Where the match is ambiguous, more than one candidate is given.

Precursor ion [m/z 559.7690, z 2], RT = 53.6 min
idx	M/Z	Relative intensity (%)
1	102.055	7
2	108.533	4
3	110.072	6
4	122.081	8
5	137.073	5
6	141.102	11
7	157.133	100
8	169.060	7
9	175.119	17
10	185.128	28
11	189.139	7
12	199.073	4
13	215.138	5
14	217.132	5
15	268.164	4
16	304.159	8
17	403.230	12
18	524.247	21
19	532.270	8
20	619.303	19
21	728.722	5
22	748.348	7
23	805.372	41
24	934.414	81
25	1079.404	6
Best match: AIEGESEVER, 99%
PTMs: none | Elemental formula: C45H75N13O20 | Calculated mass: 1117.5251 Da | Bond coverage: 9 of 9 | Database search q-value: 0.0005 | Source protein: Uncharacterized protein (LOC112273415, A0A7I4C2T0) | Organism: Physcomitrium patens | Observed mass: 1117.523 Da
Identified fragments:
  175.119 y(1)
  304.159 y(2)
  403.230 y(3)
  532.270 y(4)
  619.303 y(5)
  748.348 y(6)
  805.372 y(7)
  934.414 y(8)
  524.247 y(9)++
  185.128 b(2)
  157.133 a(2)
  102.055 Imm-E

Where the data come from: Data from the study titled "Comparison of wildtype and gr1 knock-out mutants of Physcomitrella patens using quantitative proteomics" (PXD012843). Source organism: Physcomitrium patens. The sample: material: protonema; treatment: high light; time: 1 h; mixed genotypes: wild type background (plastid roGFP2 sensor line) and gr1 knockout. Digestion: trypsin. Measured on Q Exactive (HCD).